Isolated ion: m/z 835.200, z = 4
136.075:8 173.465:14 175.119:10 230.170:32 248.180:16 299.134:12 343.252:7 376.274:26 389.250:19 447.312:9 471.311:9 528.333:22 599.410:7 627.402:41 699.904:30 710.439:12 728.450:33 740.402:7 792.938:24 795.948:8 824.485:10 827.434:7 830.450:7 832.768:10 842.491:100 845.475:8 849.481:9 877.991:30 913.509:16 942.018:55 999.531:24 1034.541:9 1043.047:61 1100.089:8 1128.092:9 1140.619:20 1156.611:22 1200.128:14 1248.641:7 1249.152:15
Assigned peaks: [(175.12, "y1 +R"), (389.25, "y3 +LT"), (699.90, "y9^2"), (792.94, "y11^2 +GE"), (849.48, "y12^2 +L"), (877.99, "y13^2 +G"), (913.51, "y14^2 +A"), (942.02, "y15^2 +G"), (999.53, "y16^2 +D"), (1043.05, "y17^2 +S"), (1128.09, "y19^2 +GL"), (1156.61, "y20^2 +G"), (1200.13, "y21^2 +S"), (832.77, "y22^3 +P"), (343.25, "b1 +(tmt)-L"), (471.31, "b2 +Q"), (528.33, "b3 +G"), (627.40, "b4 +V"), (728.45, "b5 +T"), (842.49, "b6 +N"), (1140.62, "b10"), (1034.54, "y17-NH3^2"), (710.44, "b5-H2O"), (824.49, "b6-H2O"), (599.41, "a4"), (299.13, "int(NPS)"), (230.17, "cleaved tag")]
First choice: (tmt)-LQGVTNPSGGLSDGAGLGEPK(tmt)FH(cam)VDLTR
Estimated probability: 40%
Not ruled out: (tmt)-LQGVTNPSGGLSDGAGLGEPK(tmt)FHVD(cam)LTR 5%; other 55%
Same sequence; the site is what is uncertain.

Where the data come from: Sampled organism(s): Thermochaetoides thermophila. Conditions of this sample: strain: CGMCC 3.17990; material: mycelium; medium: CCM medium; time: 3 days growth; temperature: 30, 50 and 55 °C mixed in one TMT set; fraction: 10. Proteins were subjected to digestion with trypsin. Acquired on Q Exactive Plus with HCD.